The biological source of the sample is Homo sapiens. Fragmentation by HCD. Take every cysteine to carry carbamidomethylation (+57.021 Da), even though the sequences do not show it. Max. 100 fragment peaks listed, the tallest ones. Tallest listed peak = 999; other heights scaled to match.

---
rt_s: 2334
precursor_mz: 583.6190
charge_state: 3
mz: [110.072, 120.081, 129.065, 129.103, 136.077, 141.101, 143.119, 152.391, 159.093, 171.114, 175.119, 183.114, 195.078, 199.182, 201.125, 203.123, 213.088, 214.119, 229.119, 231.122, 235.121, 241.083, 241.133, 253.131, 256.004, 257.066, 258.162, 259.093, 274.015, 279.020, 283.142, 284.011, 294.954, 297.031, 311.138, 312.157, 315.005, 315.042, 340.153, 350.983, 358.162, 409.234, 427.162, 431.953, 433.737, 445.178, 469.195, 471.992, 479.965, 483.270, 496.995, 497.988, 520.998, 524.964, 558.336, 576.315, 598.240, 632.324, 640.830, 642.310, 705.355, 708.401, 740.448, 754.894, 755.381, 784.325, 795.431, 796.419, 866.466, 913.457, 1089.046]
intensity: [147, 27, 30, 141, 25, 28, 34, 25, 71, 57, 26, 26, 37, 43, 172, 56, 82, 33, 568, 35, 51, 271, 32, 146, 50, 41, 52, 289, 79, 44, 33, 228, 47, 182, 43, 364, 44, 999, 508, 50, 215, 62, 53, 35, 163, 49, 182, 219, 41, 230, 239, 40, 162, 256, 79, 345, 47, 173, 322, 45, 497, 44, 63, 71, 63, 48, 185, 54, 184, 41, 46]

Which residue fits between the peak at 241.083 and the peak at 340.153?
With a residue mass of 99.068, valine (V) matches the gap of 99.070.

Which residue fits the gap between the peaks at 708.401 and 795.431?
Gap 87.030: serine (S), residue mass 87.032.

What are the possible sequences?
(pyro)-QEVEEWVASGNKRPH
Confidence: almost certain, 99%

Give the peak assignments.
253.13 -> y2, 409.23 -> y3, 708.40 -> y6, 795.43 -> y7, 866.47 -> y8, 433.74 -> y8 2+, 483.27 -> y9 2+, 576.32 -> y10 2+, 640.83 -> y11 2+, 705.36 -> y12 2+, 754.89 -> y13 2+, 241.08 -> b2, 340.15 -> b3, 469.20 -> b4, 598.24 -> b5, 784.33 -> b6, 235.12 -> y2-H2O, 632.32 -> y11-NH3 2+, 213.09 -> a2, 312.16 -> a3, 143.12 -> int. VA-CO, 171.11 -> int. VA, 201.13 -> int. EV-CO, 229.12 -> int. EV, 259.09 -> int. EE, 358.16 -> int. EVE, 427.16 -> int. EEW-H2O, 445.18 -> int. EEW, 110.07 -> imm. H, 159.09 -> imm. W

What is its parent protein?
Bifunctional methylenetetrahydrofolate dehydrogenase/cyclohydrolase, mitochondrial (MTHFD2, P13995), residues 55 to 69.